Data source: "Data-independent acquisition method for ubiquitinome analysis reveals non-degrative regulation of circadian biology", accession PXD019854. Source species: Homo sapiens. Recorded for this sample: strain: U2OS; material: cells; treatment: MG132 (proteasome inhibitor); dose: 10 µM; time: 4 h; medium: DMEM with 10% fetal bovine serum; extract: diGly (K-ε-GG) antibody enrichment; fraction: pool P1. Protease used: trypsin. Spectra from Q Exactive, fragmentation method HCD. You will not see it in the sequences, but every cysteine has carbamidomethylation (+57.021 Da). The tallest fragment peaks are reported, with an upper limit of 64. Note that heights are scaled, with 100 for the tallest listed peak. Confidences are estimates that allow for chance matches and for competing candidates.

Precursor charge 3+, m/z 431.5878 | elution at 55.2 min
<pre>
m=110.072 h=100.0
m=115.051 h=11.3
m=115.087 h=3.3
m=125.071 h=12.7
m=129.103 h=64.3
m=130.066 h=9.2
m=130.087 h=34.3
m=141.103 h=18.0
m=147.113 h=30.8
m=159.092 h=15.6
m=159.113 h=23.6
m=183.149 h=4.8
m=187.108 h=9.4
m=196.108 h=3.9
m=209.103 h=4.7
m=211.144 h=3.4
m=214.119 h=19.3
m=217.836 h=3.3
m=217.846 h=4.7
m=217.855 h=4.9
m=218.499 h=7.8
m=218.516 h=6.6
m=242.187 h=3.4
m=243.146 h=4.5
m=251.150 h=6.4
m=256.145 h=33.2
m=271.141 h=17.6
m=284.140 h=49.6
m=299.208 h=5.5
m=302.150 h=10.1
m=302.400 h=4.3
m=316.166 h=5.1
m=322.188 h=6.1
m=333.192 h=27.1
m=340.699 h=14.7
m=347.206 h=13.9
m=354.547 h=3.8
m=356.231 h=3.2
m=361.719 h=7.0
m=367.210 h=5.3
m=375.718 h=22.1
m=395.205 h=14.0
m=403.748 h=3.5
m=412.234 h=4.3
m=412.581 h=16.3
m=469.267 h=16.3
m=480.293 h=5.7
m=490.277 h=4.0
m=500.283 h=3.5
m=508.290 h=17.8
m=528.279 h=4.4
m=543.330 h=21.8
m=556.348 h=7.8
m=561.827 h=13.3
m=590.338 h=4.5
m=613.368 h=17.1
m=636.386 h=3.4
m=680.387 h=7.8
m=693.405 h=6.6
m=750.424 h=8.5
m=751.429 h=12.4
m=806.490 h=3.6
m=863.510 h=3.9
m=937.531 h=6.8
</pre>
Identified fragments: y1 (147.113) | y2 (333.192) | y4 (543.330) | y5 (680.387) | y5++ (340.699) | y6 (751.429) | y8 (937.531) | y8++ (469.267) | y9++ (590.338) | b2 (356.231) | b5 (613.368) | b6 (750.424) | b6++ (375.718) | b7 (863.510) | y1-H2O (129.103) | y1-NH3 (130.087) | y2-NH3 (316.166) | y3-H2O (412.234) | b6-NH3++ (367.210) | SV-CO internal (159.113) | LP-CO internal (183.149) | SV internal (187.108) | AH internal (209.103) | LP internal (211.144) | HL internal (251.150) | PW-CO internal (256.145) | PW internal (284.140) | AHL internal (322.188) | SVAH internal (395.205) | K[GG]SVA internal (500.283) | imm(H) (110.072) | imm(W) (159.092)
Suggested sequence: LK[GG]SVAHLPWK (0.99)
Mods: a diglycine remnant of ubiquitin on K2; Matched intensity: 69%; Bond coverage: 8 of 9; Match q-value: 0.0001; Source protein: Lipid scramblase CLPTM1L (CLPTM1L, Q96KA5); Protein positions: 458-467; Species: Homo sapiens; Neutral mass: 1291.742 Da